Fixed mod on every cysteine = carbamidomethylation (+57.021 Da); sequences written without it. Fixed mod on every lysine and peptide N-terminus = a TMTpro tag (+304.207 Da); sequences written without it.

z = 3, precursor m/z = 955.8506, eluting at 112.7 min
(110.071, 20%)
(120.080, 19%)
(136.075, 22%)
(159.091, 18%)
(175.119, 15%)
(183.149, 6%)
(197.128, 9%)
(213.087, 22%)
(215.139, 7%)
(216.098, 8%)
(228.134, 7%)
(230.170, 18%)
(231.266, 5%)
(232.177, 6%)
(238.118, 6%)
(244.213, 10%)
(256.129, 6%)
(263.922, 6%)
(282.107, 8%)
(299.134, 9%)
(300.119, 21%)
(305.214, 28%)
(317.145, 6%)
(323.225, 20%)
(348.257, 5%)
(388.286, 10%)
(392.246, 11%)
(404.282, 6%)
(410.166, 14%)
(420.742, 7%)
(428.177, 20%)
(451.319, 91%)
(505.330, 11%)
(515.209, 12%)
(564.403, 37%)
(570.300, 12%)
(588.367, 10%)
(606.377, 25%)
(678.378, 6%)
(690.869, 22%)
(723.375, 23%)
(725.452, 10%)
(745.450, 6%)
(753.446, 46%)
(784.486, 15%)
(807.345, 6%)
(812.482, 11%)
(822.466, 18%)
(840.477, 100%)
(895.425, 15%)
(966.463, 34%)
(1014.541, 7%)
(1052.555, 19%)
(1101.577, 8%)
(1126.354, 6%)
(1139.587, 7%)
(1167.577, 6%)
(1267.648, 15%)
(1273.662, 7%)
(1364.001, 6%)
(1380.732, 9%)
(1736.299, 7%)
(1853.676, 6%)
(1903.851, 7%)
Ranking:
- SLTFSPDSQLLVTASDDGYIK, 0.99
PTMs: only the fixed ones | Error: -0.2 ppm | Share of listed intensity explained: 62% | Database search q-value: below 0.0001 | Species: Mus musculus | Residues whose order the peaks leave open: P6-D7, L11-V12, T13-A14, G18-Y19
Matched peaks:
y1 451.319
y2 564.403
y4 784.486
y6 1014.541
y7 1101.577
y9 1273.662
b1 392.246
b2 505.330
b3 606.377
b4 753.446
b5 840.477
b7 1052.555
b8 1139.587
b9 1267.648
b10 1380.732
b3-H2O 588.367
b5-H2O 822.466
a4 725.452
a5 812.482
LT-H2O internal 197.128
PD internal 213.087
LT internal 215.139
SQ internal 216.098
SPD-H2O internal 282.107
SPD internal 300.119
PDSQ internal 428.177
immonium F 120.080
immonium Y 136.075
tag ion 305.214

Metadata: The sample derives from Mus musculus. Digestion protease: trypsin. Analysis was carried out on Orbitrap Fusion Lumos.